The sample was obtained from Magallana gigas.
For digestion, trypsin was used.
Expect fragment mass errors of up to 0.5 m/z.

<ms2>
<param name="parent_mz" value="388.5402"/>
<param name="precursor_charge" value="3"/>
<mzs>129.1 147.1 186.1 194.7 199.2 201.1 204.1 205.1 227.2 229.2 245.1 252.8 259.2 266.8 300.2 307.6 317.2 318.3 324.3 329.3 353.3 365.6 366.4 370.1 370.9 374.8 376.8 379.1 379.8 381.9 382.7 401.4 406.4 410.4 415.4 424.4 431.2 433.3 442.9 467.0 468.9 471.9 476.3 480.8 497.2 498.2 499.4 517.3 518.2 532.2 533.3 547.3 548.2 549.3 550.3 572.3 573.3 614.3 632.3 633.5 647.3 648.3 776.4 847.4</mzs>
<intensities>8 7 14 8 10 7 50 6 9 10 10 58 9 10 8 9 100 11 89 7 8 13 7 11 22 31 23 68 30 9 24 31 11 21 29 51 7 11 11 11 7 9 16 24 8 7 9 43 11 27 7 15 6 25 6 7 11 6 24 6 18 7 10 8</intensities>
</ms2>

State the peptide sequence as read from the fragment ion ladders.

Precursor neutral mass is 1162.599 Da (m/z 388.5402, charge state 3+).

y fragments, read from the C-terminus, starting with one water and one proton (19.018):
y1 147.1: +128.1 = K/Q
y2 204.1: +57.0 = G
y3 317.2: +113.1 = L/I
y5 517.3: +200.1 = a mass that would fit A + E, or L/I + S, or T + V
y6 632.3: +115.0 = D
Spacing between the final y ion and MH+: 531.3 = an unassigned stretch

From a start of one proton (1.007), the b ions read from the N-terminal end:
b(n) 433.3: +432.3 = an unassigned stretch
b(n) 532.2: +98.9 = V
b(n) 647.3: +115.1 = D
b(n) 776.4: +129.1 = E
b(n) 847.4: +71.0 = A
The last b ion falls 298.2 short of MH+ minus water, which corresponds to an unassigned stretch

These singly charged ions give only part of the sequence: (432.3 Da)VDEALG(K/Q). Mass does not tell L from I, so L stands for either.

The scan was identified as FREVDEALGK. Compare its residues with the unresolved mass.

432.3: FRE, 432.212 by calculation
The whole peptide comes to 1162.598 Da, against 1162.599 measured.

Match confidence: very high
Fragment ions: 129.1 = y1-H2O; 147.1 = y1; 186.1 = y2-H2O; 194.7 = y4++; 204.1 = y2; 259.2 = y5++; 266.8 = b4++; 300.2 = y3-NH3; 317.2 = y3; 324.3 = b5++; 379.8 = b6-H2O++; 382.7 = precursor-H2O+++; 415.4 = b7-H2O++; 424.4 = b7++; 433.3 = b3; 471.9 = b8-H2O++; 480.8 = b8++; 517.3 = y5; 518.2 = y5 M+1; 532.2 = b4; 533.3 = b4 M+1; 614.3 = y6-H2O; 632.3 = y6; 633.5 = y6 M+1; 647.3 = b5; 648.3 = b5 M+1; 776.4 = b6; 847.4 = b7